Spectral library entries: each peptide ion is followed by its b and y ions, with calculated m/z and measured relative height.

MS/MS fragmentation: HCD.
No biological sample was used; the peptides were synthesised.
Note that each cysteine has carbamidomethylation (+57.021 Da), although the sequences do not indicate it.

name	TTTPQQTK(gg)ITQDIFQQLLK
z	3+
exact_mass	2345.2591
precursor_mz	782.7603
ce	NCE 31
mz;Intensity;Annotation
147.113;17;y1+
187.144;2;y3++
203.103;27;b2+
260.197;15;y2+
304.150;4;b3+
373.281;11;y3+
388.737;2;y6++
501.340;14;y4+
529.262;2;b5+
566.822;4;y9++
617.346;6;y10++
629.398;20;y5+
657.320;3;b6+
729.365;4;b12++
758.368;2;b7+
776.466;63;y6+
794.956;7;y12++
845.480;6;y13++
889.551;28;y7+
909.510;7;y14++
973.539;4;y15++
1000.506;7;b8+
1004.578;58;y8+
1022.065;100;y16++
1072.589;24;y17++
1113.590;3;b9+
1132.636;23;y9+
1233.684;37;y10+
1346.768;9;y11+
1588.906;2;y12+
1689.953;2;y13+
END

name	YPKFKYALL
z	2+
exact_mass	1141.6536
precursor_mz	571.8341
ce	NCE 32
mz;Intensity;Annotation
132.102;23;y1+
245.186;38;y2+
261.123;19;b2+
332.694;4;b5++
389.218;12;b3+
414.226;4;b6++
441.776;18;y7++
449.745;17;b7++
490.302;100;y8++
506.287;33;b8++
536.287;8;b4+
607.381;11;y5+
664.382;14;b5+
754.450;39;y6+
827.445;10;b6+
882.545;44;y7+
898.482;30;b7+
979.598;21;y8+
1011.566;11;b8+
END

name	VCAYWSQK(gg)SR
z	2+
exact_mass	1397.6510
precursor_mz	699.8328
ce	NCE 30
mz;Intensity;Annotation
175.119;7;y1+
260.106;47;b2+
262.151;11;y2+
331.143;59;b3+
453.233;7;y6++
494.207;13;b4+
504.289;12;y3+
534.765;5;y7++
570.283;4;y8++
632.347;18;y4+
650.299;12;y9++
680.286;6;b5+
719.379;83;y5+
905.459;100;y6+
1068.522;71;y7+
1139.559;90;y8+
1299.590;4;y9+
END

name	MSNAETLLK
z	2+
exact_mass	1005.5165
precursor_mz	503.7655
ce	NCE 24
mz;Intensity;Annotation
147.113;11;y1+
219.080;35;b2+
260.197;6;y2+
333.123;6;b3+
373.281;2;y3+
394.729;5;y7++
404.160;6;b4+
438.245;4;y8++
474.329;11;y4+
603.371;21;y5+
674.408;27;y6+
788.451;80;y7+
860.418;2;b8+
875.483;100;y8+
END

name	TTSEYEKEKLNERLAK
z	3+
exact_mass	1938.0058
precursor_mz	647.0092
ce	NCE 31
mz;Intensity;Annotation
147.113;10;y1+
203.103;21;b2+
422.256;2;y7++
486.303;2;y8++
487.335;4;y4+
550.825;4;y9++
605.304;2;b10++
614.872;9;y10++
616.378;2;y5+
679.394;10;y11++
730.421;10;y6+
760.925;28;y12++
825.446;17;y13++
843.505;12;y7+
861.439;2;b14++
868.963;100;y14++
919.486;14;y15++
971.600;5;y8+
1100.642;4;y9+
1228.737;2;y10+
END

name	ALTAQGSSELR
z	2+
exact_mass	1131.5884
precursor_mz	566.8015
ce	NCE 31
mz;Intensity;Annotation
175.119;18;y1+
185.128;39;b2+
286.176;27;b3+
288.203;17;y2+
296.158;4;y5++
357.213;4;b4+
388.698;14;y7++
417.246;4;y3+
424.217;4;y8++
474.741;6;y9++
485.272;4;b5+
504.278;10;y4+
531.283;2;y10++
591.310;15;y5+
648.331;100;y6+
776.390;72;y7+
847.427;52;y8+
948.474;53;y9+
958.484;2;b10+
END

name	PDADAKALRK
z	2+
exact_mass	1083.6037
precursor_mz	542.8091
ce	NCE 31
mz;Intensity;Annotation
147.113;47;y1+
213.087;44;b2+
284.124;23;b3+
303.214;8;y2+
343.737;12;y6++
399.151;41;b4+
401.251;9;y7++
416.298;9;y3+
436.769;100;y8++
469.756;26;b9++
470.188;13;b5+
487.335;36;y4+
494.283;45;y9++
615.430;27;y5+
686.467;40;y6+
801.494;27;y7+
872.531;33;y8+
987.558;34;y9+
END

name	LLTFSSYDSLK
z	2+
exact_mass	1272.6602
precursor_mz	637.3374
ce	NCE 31
mz;Intensity;Annotation
147.113;5;y1+
227.175;46;b2+
260.197;3;y2+
328.223;12;b3+
347.229;14;y3+
462.256;8;y4+
473.729;1;y8++
625.319;8;y5+
712.351;19;y6+
799.383;65;y7+
946.452;39;y8+
1047.499;100;y9+
1160.583;9;y10+
END

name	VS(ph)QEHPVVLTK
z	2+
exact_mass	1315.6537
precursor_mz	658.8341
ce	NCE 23
mz;Intensity;Annotation
147.113;25;y1+
248.160;33;y2+
361.245;29;y3+
460.313;16;y4+
461.771;6;y8++
524.175;11;b4+
525.801;27;y9++
535.258;15;b9++
656.434;100;y6+
661.234;18;b5+
793.493;37;y7+
922.536;14;y8+
956.424;9;b8+
1069.508;8;b9+
END

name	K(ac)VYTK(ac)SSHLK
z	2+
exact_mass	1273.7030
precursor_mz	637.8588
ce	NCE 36
mz;Intensity;Annotation
147.113;16;y1+
260.197;10;y2+
270.181;49;b2+
397.256;25;y3+
421.740;3;y7++
433.245;9;b3+
484.288;14;y4+
503.272;4;y8++
571.320;22;y5+
741.425;23;y6+
842.473;45;y7+
1005.536;100;y8+
1104.605;24;y9+
END

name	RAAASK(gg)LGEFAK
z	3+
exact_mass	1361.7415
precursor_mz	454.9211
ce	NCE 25
mz;Intensity;Annotation
147.113;7;y1+
218.150;6;y2+
299.183;5;b3+
332.687;3;y6++
350.198;7;b6++
365.218;10;y3+
370.220;18;b4+
406.741;15;b7++
435.251;2;b8++
453.756;7;y7++
457.252;17;b5+
494.261;7;y4+
497.272;4;y8++
499.773;4;b9++
551.282;100;y5+
608.825;4;b11++
664.366;75;y6+
699.390;15;b6+
906.504;2;y7+
END

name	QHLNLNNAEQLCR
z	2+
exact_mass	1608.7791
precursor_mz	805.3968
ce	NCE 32
mz;Intensity;Annotation
175.119;18;y1+
266.125;30;b2+
335.150;9;y2+
379.209;22;b3+
448.234;15;y3+
493.252;3;b4+
559.275;4;y9++
576.292;17;y4+
705.335;13;y5+
741.368;100;y12++
776.372;11;y6+
890.415;21;y7+
1004.458;49;y8+
1117.542;23;y9+
1231.585;60;y10+
1344.669;56;y11+
END

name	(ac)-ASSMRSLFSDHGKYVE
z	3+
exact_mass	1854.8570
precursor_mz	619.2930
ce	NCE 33
mz;Intensity;Annotation
148.060;100;y1+
201.087;12;b2+
247.129;35;y2+
366.687;30;y6++
410.192;4;y3+
424.201;6;y7++
467.717;11;y8++
538.287;5;y4+
575.261;14;b5+
595.309;23;y5+
631.285;19;b11++
659.796;23;b12++
662.293;26;b6+
723.843;70;b13++
732.367;22;y6+
775.377;53;b7+
784.880;10;y13++
805.375;44;b14++
828.396;8;y14++
847.394;10;y7+
854.909;23;b15++
871.912;16;y15++
922.445;21;b8+
934.427;12;y8+
1009.477;8;b9+
1124.504;58;b10+
1261.563;4;b11+
END